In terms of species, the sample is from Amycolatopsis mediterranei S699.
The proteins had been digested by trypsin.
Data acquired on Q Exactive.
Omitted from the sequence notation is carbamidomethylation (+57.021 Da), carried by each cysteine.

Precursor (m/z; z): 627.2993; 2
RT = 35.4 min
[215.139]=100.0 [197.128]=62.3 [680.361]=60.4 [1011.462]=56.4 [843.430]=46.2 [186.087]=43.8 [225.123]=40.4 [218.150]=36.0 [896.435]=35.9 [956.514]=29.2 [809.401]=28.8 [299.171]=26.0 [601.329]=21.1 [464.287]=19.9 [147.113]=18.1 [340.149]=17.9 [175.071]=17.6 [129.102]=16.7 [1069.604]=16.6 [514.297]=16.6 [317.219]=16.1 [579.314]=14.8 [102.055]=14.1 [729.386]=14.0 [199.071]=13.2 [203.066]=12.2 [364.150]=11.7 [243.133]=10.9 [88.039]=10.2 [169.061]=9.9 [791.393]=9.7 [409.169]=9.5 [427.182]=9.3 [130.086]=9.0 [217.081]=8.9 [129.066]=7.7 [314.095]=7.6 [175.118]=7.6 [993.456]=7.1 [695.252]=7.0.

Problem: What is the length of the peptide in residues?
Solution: The peptide is 11 residues long.

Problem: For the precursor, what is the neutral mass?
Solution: Subtract 1.00728 from the m/z and multiply the result by 2: 1252.584 Da.

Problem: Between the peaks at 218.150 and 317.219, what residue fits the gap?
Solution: Subtraction gives 99.069, which matches the residue mass of valine (V) (99.068).

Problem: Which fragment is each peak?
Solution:
147.11	y1 +K
218.15	y2 +A
317.22	y3 +V
464.29	y4 +F
579.31	y5 +D
680.36	y6 +T
809.40	y7 +E
896.44	y8 +S
1011.46	y9 +D
243.13	b2 +EL
129.10	y1-H2O
130.09	y1-NH3
791.39	y7-H2O
993.46	y9-H2O
225.12	b2-H2O
340.15	b3-H2O
427.18	b4-H2O
102.06	a1
215.14	a2
175.07	DS-CO internal
199.07	SE-H2O internal
203.07	DS internal
217.08	SE internal
364.15	TDF internal
88.04	imm(D)

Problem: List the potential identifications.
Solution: ELDSETDFVAK, 99%

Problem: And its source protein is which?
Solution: Elongation factor Ts (tsf, A0A9R0NTU0), residues 71 to 81.

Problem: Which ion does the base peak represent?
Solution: Peak m/z 215.139 -> a2: the first 2 residues (EL), charge 1+, minus CO.

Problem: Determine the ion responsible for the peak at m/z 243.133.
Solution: That's b2 at m/z 243.133, in other words the first 2 residues (EL), charge 1+.